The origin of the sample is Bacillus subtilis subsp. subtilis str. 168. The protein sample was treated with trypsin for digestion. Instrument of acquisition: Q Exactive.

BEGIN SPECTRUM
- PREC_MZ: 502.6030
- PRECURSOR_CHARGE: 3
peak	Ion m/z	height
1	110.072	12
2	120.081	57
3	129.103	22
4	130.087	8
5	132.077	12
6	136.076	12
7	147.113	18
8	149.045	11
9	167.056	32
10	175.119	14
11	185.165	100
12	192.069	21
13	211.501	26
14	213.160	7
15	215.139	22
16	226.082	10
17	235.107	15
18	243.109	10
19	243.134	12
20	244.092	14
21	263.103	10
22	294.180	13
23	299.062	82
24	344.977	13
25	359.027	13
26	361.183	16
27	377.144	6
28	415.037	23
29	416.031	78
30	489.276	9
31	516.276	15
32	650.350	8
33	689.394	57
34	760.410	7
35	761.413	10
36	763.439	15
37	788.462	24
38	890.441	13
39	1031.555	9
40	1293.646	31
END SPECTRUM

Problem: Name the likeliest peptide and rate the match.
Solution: VIFDNEVSLKGER
Estimated confidence: almost certain
Runners-up: -

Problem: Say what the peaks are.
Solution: imm. F 120.081 | y1 175.119 | a2 185.165 | b2 213.160 | y3 361.183 | internal-FDN 377.144 | y4 489.276 | y9^2 516.276 | y6 689.394 | y7 788.462 | y9 1031.555 | y11 1293.646